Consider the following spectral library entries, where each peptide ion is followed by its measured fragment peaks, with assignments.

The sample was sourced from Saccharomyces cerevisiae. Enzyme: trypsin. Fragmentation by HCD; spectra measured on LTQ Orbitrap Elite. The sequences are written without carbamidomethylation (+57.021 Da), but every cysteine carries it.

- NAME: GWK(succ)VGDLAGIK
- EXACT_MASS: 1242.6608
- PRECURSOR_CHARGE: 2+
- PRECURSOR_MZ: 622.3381
m/z,intensity,annotation
772.457,1000,y8
673.389,708,y7
1000.570,564,y9
472.218,548,b3
244.108,339,b2
500.788,329,y9^2
184.097,277,
216.113,201,a2
261.135,98,
571.288,67,b4
201.123,63,
343.159,56,
593.829,55,y10^2
317.217,54,y3
388.255,51,y4
355.162,50,
132.080,48,
328.185,47,int. K(succ)V
454.210,46,b3-H2O
147.113,45,y1
300.191,44,y3-NH3
572.332,43,
187.086,43,
1041.533,36,
1088.015,28,
590.854,28,
801.320,26,
501.343,26,y5
178.581,26,
932.803,24,
740.828,24,
427.214,24,
336.031,24,
180.536,23,
268.863,23,
368.748,23,
407.781,23,
404.950,22,
159.201,22,
560.868,22,
Certainty: almost certain

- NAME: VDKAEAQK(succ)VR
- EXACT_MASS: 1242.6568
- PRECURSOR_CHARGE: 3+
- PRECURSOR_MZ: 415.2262
m/z,intensity,annotation
572.802,1000,y9^2
564.290,452,y9-NH3^2
502.300,424,y3
344.977,339,
515.290,272,y8^2
274.187,268,y2
901.473,242,y7
563.797,194,y9-H2O^2
129.103,133,
175.119,133,y1
630.361,131,y4
614.319,115,b6
759.405,114,
701.399,111,y5
184.097,110,
244.129,100,int. DK
681.405,93,
215.103,84,b2
381.887,79,
522.800,79,
543.282,78,b5
631.355,76,
187.108,74,a2
613.340,68,y4-NH3
226.118,66,
830.450,63,y6
409.883,60,
433.045,58,
293.667,58,
209.908,52,
555.289,52,
710.159,49,
291.773,48,
506.282,44,y8-H2O^2
683.316,40,
444.211,40,int. DKAE
654.435,38,
489.663,37,
340.013,37,
623.719,36,
Certainty: almost certain

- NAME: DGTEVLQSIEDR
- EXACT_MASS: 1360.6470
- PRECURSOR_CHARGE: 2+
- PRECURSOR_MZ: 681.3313
m/z,intensity,annotation
860.448,1000,y7
747.365,543,y6
959.515,467,y8
619.305,464,y5
385.136,277,b4-H2O
403.147,243,b4
502.213,239,b5
1088.554,202,y9
274.103,148,b3
484.204,146,b5-H2O
672.328,128,precursor-H2O^2
419.188,110,y3
256.094,110,b3-H2O
615.297,105,b6
474.222,81,a5
730.341,77,y6-NH3
228.099,68,
532.277,63,y4
597.294,55,b6-H2O
246.110,55,a3
290.148,54,y2
663.324,52,
743.370,50,b7
960.539,49,
330.169,47,int. TEV
175.120,47,y1
457.197,43,
357.142,41,
595.314,39,y10^2
825.430,39,
456.214,34,
579.288,34,
729.368,32,
229.120,32,int. EV
603.741,29,
367.127,29,
270.111,28,
635.104,27,
231.097,26,int. TE
1001.500,22,
Certainty: almost certain

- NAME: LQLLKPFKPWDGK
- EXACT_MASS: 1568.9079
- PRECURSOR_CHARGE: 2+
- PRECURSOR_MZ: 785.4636
m/z,intensity,annotation
974.512,1000,y8
355.234,787,b3
242.150,582,b2
975.527,397,
468.322,347,b4
602.300,265,y5
1102.620,256,y9
313.189,234,
776.959,221,precursor-NH3^2
1328.808,201,y11
322.199,172,
1190.920,137,
1329.763,132,
1130.949,132,
200.103,131,
204.135,131,y2
729.426,131,
1215.711,130,y10
1475.738,129,
721.919,126,
967.535,126,
1476.446,125,
664.896,123,y11^2
145.724,120,
129.104,120,y1-H2O
665.387,119,
947.633,118,
201.756,116,
184.720,115,
132.538,114,
329.452,111,
604.316,109,
188.816,109,
586.286,106,
275.663,105,
262.186,104,
158.920,94,
Certainty: almost certain